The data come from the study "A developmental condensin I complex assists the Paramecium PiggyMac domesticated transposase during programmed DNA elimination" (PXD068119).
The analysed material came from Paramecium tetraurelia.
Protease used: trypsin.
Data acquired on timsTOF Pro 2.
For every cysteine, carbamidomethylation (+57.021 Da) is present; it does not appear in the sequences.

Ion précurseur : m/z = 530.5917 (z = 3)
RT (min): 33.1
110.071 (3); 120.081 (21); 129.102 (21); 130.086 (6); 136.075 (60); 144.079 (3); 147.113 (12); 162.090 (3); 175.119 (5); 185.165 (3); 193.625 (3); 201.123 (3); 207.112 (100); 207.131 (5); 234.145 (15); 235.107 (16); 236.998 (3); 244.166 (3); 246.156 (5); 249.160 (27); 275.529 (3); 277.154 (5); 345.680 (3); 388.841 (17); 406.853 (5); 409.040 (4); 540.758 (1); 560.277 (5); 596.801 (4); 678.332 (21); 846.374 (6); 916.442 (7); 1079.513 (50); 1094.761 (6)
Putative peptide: SFYIYGRPENESK, confident
Molecular formula: C72H104N18O23
Calculated mass: 1588.7522 Da
Precursor mass error: +0.7 ppm
Matched intensity: 80%
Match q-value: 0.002
Protein match: Uncharacterized protein (GSPATT00029681001, A0BKI3)
Position in protein: 289-301
Protein's organism: Paramecium tetraurelia
Precursor neutral mass: 1588.753 Da
Order not fixed by the main ion series: S1-F2, G6-E11
Fragment matches:
147.113,y1+
234.145,y2+
916.442,y8+
1079.513,y9+
596.801,y10++
678.332,y11++
235.107,b2+
129.102,y1-H2O+
130.086,y1-NH3+
207.112,a2+
249.160,internal YI-CO
277.154,internal YI
120.081,imm F
136.075,imm Y